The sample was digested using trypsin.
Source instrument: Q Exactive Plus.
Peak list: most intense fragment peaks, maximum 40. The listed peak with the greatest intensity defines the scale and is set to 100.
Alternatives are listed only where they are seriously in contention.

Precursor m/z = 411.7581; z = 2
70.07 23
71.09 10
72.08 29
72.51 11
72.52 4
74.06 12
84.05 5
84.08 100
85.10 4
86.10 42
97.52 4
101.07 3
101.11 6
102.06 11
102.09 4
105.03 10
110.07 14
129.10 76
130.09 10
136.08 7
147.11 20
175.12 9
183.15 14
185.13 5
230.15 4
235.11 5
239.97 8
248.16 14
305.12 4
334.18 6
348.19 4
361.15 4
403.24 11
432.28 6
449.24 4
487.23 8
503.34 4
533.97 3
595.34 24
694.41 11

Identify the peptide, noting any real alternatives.
KVYALTK (firm, 98%)

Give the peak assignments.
{"V immonium": 72.08, "T immonium": 74.06, "K-17 immonium": 84.08, "L/I immonium": 86.10, "a1": 101.11, "y1-18": 129.10, "y1-17": 130.09, "Y immonium": 136.08, "y1": 147.11, "y2-18": 230.15, "y2": 248.16, "internal VYA": 334.18, "internal YAL": 348.19, "p-17(2+)": 403.24, "y4": 432.28, "internal YALT": 449.24, "y5": 595.34, "y6": 694.41}

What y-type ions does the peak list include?
y1, y2, y4, y5 and y6.

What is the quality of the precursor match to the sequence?
Referenced to the computed m/z of 411.7578, the error is +0.7 ppm.